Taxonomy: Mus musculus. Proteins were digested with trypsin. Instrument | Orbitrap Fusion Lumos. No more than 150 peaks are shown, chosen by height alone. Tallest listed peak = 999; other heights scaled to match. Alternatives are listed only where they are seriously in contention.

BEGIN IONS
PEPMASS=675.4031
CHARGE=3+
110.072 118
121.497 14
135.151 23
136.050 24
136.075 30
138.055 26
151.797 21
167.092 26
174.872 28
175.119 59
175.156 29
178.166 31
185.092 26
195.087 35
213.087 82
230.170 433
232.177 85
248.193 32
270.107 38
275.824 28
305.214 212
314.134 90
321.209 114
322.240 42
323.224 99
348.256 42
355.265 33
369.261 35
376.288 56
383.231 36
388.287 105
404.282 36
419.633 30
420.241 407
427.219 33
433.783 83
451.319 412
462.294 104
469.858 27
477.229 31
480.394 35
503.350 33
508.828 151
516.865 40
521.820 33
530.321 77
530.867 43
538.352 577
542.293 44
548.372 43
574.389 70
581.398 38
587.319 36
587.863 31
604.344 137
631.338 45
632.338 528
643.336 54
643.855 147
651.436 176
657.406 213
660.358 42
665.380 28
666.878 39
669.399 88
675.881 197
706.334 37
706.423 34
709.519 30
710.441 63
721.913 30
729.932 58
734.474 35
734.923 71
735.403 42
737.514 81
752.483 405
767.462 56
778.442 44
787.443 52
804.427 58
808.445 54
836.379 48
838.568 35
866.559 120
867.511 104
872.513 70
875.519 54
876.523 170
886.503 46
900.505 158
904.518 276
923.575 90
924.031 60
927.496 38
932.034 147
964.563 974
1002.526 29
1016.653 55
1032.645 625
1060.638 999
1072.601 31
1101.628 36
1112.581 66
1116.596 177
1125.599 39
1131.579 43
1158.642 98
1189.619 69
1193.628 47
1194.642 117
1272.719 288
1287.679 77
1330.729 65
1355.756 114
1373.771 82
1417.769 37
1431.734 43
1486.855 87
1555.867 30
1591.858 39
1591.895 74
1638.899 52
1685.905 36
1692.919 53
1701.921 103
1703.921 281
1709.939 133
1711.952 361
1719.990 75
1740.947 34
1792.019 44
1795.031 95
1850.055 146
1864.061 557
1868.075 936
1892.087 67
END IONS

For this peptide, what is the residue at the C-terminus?
It is lysine (K).

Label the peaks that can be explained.
y1 +K[TMTpro]: 451.32
y2 +S: 538.35
y3 +L: 651.44
y4 +T: 752.48
y5 +D: 867.51
y6 +P: 964.56
y7 +H: 1101.63
y8 +G: 1158.64
y9 +E: 1287.68
b1 +[TMTpro]-K[TMTpro]: 737.51
b1^2: 369.26
b2 +E: 866.56
b2^2: 433.78
b3 +G: 923.58
b3^2: 462.29
b4 +H: 1060.64
b6 +PD: 1272.72
b7 +T: 1373.77
b8 +L: 1486.86
b9^2 +S: 787.44
y4-H2O: 734.47
b4-H2O^2: 521.82
b7-H2O: 1355.76
b8-H2O^2: 734.92
b9-H2O: 1555.87
b9-H2O^2: 778.44
a1: 709.52
a2: 838.57
a4: 1032.65
precursor-H2O^3: 669.40
int PDT: 314.13
int PDTL: 427.22
immonium H: 110.07
intact tag: 305.21
tag reporter: 135.15

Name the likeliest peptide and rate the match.
[TMTpro]-K[TMTpro]EGHPDTLSK[TMTpro] (prob. 99%)